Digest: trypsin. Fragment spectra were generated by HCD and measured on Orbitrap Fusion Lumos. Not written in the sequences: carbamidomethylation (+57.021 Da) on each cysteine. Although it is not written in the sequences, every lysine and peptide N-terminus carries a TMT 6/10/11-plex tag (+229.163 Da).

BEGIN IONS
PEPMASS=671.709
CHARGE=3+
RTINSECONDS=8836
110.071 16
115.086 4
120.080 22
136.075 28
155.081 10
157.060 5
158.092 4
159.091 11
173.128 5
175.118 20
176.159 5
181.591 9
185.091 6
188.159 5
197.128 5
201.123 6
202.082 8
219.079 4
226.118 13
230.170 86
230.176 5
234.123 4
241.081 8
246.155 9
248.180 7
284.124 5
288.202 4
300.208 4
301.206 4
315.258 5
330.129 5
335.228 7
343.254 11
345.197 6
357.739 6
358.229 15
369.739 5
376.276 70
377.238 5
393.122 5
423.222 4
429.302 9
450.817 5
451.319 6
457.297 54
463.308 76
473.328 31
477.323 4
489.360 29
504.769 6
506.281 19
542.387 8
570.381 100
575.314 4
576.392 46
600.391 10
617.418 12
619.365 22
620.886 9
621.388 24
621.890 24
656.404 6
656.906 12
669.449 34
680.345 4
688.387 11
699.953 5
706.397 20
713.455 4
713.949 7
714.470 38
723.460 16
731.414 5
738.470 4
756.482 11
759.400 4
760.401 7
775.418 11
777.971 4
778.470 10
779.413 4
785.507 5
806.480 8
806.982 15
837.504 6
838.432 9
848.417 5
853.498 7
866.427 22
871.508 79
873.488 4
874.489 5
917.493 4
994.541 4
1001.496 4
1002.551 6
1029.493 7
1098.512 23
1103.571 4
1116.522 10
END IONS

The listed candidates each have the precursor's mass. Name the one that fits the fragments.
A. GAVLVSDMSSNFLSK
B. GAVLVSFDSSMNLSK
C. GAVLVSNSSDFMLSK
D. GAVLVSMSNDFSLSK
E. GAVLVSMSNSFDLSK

A, GAVLVSDMSSNFLSK.

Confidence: 0.99
Annotation: y1 376.276; y2 463.308; y3 576.392; y4 723.460; y5 837.504; b2 358.229; b3 457.297; b4 570.381; b5 669.449; b6 756.482; b7 871.508; b8 1002.551; y7-NH3 994.541; b6-H2O 738.470; b7-H2O 853.498; a3 429.302; a4 542.387; int LS-CO 173.128; int LS 201.123; int SN 202.082; int MS 219.079; imm. F 120.080; whole tag 230.170